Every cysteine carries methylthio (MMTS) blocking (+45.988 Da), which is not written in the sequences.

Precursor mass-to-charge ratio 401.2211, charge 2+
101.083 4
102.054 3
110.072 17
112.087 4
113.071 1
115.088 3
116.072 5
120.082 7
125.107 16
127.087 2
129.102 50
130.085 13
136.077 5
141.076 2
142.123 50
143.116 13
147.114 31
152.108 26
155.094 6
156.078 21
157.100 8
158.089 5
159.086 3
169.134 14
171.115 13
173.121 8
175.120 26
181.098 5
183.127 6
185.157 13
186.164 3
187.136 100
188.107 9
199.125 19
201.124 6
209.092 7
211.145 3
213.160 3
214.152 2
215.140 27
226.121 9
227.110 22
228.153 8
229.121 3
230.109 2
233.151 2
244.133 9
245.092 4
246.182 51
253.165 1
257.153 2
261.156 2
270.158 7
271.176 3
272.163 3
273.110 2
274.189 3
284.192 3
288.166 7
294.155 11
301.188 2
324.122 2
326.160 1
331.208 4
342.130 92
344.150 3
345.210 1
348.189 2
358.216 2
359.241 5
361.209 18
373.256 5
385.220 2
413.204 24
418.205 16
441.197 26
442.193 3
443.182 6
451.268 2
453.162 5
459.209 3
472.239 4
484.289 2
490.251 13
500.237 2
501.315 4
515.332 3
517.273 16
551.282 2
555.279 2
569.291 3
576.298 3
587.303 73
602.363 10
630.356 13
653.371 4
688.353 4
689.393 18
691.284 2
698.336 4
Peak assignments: 147.114: y1+ +K; 246.182: y2+ +V; 361.209: y3+ +D; 490.251: y4+ +E; 587.303: y5+ +P; 294.155: y5++; 688.353: y6+ +T; 215.140: b2+ +LT; 129.102: y1-H2O+; 130.085: y1-NH3+; 472.239: y4-H2O+; 569.291: y5-H2O+; 324.122: internal PED-H2O; 342.130: internal PED; 441.197: internal PEDV
Ranking:
1. LTPEDVK (prob. 99%)
Formula: C35H60N8O13 | Calculated monoisotopic mass: 800.4280 Da | Precursor mass error: -0.4 ppm | Explained intensity: 38% | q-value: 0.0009 | Residues whose order the peaks leave open: none

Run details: The sample is from Solanum tuberosum. Lyophilized tuber tissue solubilized in ammonium bicarbonate/SDS, acetone precipitated, Lys-C and trypsin digested; nanoACQUITY BEH C18 nano-LC (5-35% acetonitrile, 180 min) coupled to Q Exactive, data-dependent MS/MS. Conditions of this sample: material: tuber tissue. Proteins were cut into peptides with trypsin. Measured on Q Exactive.